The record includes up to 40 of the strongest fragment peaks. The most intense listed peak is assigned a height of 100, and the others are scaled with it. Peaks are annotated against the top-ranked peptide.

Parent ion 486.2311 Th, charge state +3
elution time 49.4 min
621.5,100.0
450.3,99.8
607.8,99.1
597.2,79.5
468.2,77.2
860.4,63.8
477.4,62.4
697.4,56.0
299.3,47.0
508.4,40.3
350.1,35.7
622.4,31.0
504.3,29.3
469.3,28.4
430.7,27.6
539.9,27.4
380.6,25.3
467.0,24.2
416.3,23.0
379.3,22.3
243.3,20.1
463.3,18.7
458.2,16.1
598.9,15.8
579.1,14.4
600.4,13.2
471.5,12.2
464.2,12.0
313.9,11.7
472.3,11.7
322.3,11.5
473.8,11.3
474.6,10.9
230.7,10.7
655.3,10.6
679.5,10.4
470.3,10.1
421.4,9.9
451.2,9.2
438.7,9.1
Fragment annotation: 379.3: y3 +M(+15.99)GR; 450.3: y4 +A; 597.2: y5 +F; 299.3: y5++; 607.8: y10++; 243.3: b2 +LE; 697.4: b6; 860.4: b7 +Y; 430.7: b7++; 504.3: b8++ +F; 539.9: b9++ +A; 322.3: b3-H2O; 451.2: y4 M+1
Candidate peptides: {"LEPLDEYFAM(+15.99)GR": "highly likely"}
Calculated monoisotopic mass: 1455.6704 Da
Explained intensity: 47%
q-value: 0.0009
Precursor neutral mass: 1455.671 Da
Order not fixed by the main ion series: L1-E2, P3-E6, M10-R12

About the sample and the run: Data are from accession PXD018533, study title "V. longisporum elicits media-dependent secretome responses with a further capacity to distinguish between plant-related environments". Sample organism: Verticillium longisporum. Experimental condition: strain: Vl43; material: culture supernatant (exoproteome); medium: simulated xylem medium; time: 4 days in test medium after 4 days pre-culture. enzyme=trypsin. Acquisition: CID on LTQ Orbitrap Velos. Fragment tolerance: 0.5 m/z.